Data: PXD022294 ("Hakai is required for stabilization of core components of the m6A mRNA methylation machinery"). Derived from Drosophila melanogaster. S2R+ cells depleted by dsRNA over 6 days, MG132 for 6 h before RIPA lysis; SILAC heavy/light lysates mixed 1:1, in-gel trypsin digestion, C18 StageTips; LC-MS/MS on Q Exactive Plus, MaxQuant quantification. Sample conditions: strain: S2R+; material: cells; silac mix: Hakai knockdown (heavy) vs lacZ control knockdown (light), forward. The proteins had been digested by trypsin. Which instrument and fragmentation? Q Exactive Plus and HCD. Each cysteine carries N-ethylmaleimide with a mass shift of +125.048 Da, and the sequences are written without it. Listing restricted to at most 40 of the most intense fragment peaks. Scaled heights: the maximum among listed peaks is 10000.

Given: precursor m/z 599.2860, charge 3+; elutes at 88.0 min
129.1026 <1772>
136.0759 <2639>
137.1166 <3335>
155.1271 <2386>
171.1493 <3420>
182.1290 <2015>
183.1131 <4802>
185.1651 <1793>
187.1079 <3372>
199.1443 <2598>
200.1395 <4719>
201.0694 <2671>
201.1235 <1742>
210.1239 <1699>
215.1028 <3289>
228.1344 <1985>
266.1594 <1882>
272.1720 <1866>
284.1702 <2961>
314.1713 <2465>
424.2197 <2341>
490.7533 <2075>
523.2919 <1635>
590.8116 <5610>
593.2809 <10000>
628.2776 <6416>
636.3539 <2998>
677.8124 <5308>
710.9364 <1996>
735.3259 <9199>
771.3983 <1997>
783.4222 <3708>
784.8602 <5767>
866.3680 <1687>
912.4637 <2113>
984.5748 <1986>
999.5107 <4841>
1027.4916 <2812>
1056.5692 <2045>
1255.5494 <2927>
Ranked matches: {"QVVDVCDEFSK(+8)EEK(+8)": "near certain"}
Calculated monoisotopic mass: 1794.8317 Da
Precursor mass error: +2.5 ppm
Matched intensity: 70%
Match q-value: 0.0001
Neutral mass: 1794.836 Da
Order not shown by the fragments: Q1-V2, S10-E12
Fragment assignments:
137.12	y1-18
155.13	y1
171.15	int(VV-28)
187.11	int(VD-28)
199.14	int(VV)
200.14	a2
210.12	b2-18
215.10	int(VD)
228.13	b2
266.16	y2-18
284.17	y2
314.17	int(VVD)
424.22	b4-18
523.29	b5-18
593.28	precursor-18^3
628.28	y9^2
636.35	y5
677.81	y10^2
735.33	y11^2
783.42	y6
784.86	y12^2
866.37	b7-18
912.46	y7
1027.49	y8
1255.55	y9